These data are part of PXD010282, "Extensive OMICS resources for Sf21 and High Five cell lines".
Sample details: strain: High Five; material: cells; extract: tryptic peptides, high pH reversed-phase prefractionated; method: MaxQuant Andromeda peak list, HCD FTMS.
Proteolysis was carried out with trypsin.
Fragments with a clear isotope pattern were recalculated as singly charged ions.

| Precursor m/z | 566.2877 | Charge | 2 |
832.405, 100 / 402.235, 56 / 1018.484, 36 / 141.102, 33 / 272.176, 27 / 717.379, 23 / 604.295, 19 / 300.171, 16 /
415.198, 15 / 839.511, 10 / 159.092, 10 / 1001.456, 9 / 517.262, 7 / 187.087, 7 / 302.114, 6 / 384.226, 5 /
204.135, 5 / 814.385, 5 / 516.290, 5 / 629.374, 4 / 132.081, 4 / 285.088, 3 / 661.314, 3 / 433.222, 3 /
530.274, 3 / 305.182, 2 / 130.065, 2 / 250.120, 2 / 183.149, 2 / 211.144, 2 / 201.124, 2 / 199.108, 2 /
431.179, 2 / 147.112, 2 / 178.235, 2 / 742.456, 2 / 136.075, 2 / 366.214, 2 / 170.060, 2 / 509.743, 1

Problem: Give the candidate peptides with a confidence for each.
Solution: IWDLSDPTGK [confident]

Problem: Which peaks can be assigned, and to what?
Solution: 147.112 = y1 | 159.092 = imm(W) | 199.108 = int. PT | 201.124 = int. LS | 204.135 = y2 | 272.176 = a2 | 300.171 = b2 | 302.114 = int. WD | 305.182 = y3 | 384.226 = y4-H2O | 402.235 = y4 | 415.198 = b3 | 431.179 = int. DLSD | 509.743 = y9++ | 517.262 = y5 | 604.295 = y6 | 717.379 = y7 | 832.405 = y8 | 1001.456 = y9-NH3 | 1018.484 = y9

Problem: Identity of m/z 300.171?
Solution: It is b2 at m/z 300.171: the first 2 residues (IW), charge 1+.

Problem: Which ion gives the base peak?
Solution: The signal at m/z 832.405 is annotated y8: the last 8 residues (DLSDPTGK), charge 1+.